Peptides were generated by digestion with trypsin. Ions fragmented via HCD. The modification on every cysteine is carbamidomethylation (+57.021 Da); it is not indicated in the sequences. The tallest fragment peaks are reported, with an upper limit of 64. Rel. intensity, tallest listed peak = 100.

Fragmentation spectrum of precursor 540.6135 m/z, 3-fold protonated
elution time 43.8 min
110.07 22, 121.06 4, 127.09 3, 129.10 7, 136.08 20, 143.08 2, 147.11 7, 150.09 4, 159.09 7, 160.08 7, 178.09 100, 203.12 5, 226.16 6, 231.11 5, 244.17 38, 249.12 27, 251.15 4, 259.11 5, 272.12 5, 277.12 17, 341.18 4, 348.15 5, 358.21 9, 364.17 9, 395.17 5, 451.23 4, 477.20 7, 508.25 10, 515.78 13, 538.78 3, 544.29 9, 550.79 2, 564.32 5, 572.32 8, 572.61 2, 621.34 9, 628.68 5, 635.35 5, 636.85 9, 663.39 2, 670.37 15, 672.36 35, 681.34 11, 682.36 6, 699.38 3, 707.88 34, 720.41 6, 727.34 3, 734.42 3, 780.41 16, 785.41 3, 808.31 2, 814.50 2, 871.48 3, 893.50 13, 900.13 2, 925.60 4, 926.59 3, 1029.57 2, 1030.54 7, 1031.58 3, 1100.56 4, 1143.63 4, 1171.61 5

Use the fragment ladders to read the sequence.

A neutral mass of 1618.819 Da follows from the precursor at m/z 540.6135 with charge 3+.

Take water plus a proton (19.018) as the start and read the y series from the C-terminus:
y1 147.11: +128.09 = K
y2 244.17: +97.06 = P
y3 358.21: +114.04 = N
y4 544.29: +186.08 = W
y5 681.34: +137.05 = H
y6 780.41: +99.07 = V
y7 893.50: +113.09 = L/I
y8 1030.54: +137.04 = H
y9 1143.63: +113.09 = L/I
Last y ion to whole peptide (MH+): 476.20 = a gap (residues unknown)

Reading the b ions from the N-terminus, with a proton (1.007) as the start:
b2 277.12: +276.11 = possibly E + F (order not shown)
b3 348.15: +71.03 = A
b4 477.20: +129.05 = E
b6 727.34: +250.14 = possibly H + L/I (order not shown)

The steps fix [gap 276.11]AELHLVHWNPK, where a mass stands for residues that they leave open. Read L as L or I.

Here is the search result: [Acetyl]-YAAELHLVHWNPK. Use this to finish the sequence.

276.11: [Acetyl]-YA, 276.111 by calculation
Whole peptide: calculated 1618.826 Da, measured 1618.819.

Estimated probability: 0.99
Ions assigned: y1 (147.11), y2 (244.17), y3 (358.21), y4 (544.29), y5 (681.34), y5(2+) (341.18), y6 (780.41), y7 (893.50), y8 (1030.54), y8(2+) (515.78), y9 (1143.63), y9(2+) (572.32), y10(2+) (636.85), y11(2+) (672.36), y12(2+) (707.88), b2 (277.12), b3 (348.15), b4 (477.20), b6 (727.34), b6(2+) (364.17), b9(2+) (538.78), y1-18 (129.10), y2-18 (226.16), y12-17(2+) (699.38), b2-18 (259.11), a1 (178.09), a2 (249.12), AA internal (143.08), LH internal (251.15), AAE internal (272.12), AELH internal (451.23), immonium H (110.07), immonium Y (136.08), immonium W (159.09)